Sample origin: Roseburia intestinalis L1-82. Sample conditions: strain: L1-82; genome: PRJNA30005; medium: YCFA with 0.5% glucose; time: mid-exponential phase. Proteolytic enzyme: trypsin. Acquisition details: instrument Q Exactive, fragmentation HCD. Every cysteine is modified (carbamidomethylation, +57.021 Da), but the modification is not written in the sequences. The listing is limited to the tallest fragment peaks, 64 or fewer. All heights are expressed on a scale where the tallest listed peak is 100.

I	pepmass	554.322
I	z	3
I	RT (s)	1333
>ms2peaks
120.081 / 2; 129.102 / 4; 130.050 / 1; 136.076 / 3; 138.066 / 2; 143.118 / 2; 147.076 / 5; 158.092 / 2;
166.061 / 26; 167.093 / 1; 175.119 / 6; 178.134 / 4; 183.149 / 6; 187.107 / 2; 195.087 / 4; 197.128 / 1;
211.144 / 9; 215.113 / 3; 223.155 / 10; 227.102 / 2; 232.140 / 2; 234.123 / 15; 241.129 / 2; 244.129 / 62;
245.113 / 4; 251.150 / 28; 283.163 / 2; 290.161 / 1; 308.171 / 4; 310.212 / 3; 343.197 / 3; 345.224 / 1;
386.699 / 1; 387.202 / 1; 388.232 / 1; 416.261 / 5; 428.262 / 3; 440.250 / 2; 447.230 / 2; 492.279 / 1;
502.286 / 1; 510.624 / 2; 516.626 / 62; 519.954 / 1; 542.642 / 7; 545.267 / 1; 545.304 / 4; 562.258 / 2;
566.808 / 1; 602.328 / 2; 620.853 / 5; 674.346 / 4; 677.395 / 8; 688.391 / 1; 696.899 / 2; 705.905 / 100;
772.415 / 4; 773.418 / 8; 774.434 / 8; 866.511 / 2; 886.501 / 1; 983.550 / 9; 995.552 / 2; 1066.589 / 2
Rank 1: IHGLTRPIVEEAIGR
P(correct): 0.99
Formula: C73H125N23O21 | Monoisotopic mass: 1659.9420 Da | Cleavages seen: 13 of 14 | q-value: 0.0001
Peaks accounted for: 158.092 y1-NH3, 167.093 int HG-CO, 175.119 y1, 183.149 int PI-CO, 195.087 int HG, 211.144 int PI, 215.113 y2-NH3, 223.155 a2, 232.140 y2, 251.150 b2, 290.161 b3-H2O, 308.171 b3, 310.212 int PIV, 345.224 y3, 388.232 b7(2+), 416.261 y4, 428.262 int GLTR, 492.279 y9(2+), 516.626 y14(3+), 545.304 y5, 620.853 y11(2+), 674.346 y6, 677.395 y12(2+), 696.899 y13-H2O(2+), 705.905 y13(2+), 773.418 y7, 774.434 y14(2+), 886.501 y8, 983.550 y9